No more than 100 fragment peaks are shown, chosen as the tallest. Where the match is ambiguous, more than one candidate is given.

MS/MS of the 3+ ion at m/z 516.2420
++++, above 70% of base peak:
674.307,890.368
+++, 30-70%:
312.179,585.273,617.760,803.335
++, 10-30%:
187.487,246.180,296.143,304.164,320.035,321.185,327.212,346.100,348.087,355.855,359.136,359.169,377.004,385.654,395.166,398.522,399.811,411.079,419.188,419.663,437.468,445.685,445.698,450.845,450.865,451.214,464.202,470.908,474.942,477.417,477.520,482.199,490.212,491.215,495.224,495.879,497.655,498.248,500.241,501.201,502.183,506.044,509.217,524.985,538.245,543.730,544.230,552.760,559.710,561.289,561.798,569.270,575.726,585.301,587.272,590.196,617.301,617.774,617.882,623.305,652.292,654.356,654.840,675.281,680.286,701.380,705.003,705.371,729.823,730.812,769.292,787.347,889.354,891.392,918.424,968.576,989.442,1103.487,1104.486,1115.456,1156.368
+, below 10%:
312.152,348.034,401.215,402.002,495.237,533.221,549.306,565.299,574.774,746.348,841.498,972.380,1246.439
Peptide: AQIMNVSW[Dioxidation]SADHR, probable, 90%
Chemical formula: C64H99N21O22S | Calculated monoisotopic mass: 1545.6994 Da | Error: +3.1 ppm | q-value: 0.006 | Species: Homo sapiens | Observed mass: 1545.704 Da | Residues the ladder does not order: A1-Q2, A10-D11, H12-R13
Interpreted peaks:
312.179  y2 +HR
498.248  y4 +AD
585.273  y5 +S
803.335  y6 +W[Dioxidation]
890.368  y7 +S
445.685  y7++
989.442  y8 +V
495.224  y8++
1103.487  y9 +N
617.774  y10++ +M
674.307  y11++ +I
543.730  y9-NH3++
729.823  y12-NH3++
1104.486  y9 isotope

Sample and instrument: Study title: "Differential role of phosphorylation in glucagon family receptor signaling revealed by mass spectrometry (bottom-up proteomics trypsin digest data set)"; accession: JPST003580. The sample originates from Homo sapiens. Protease: trypsin.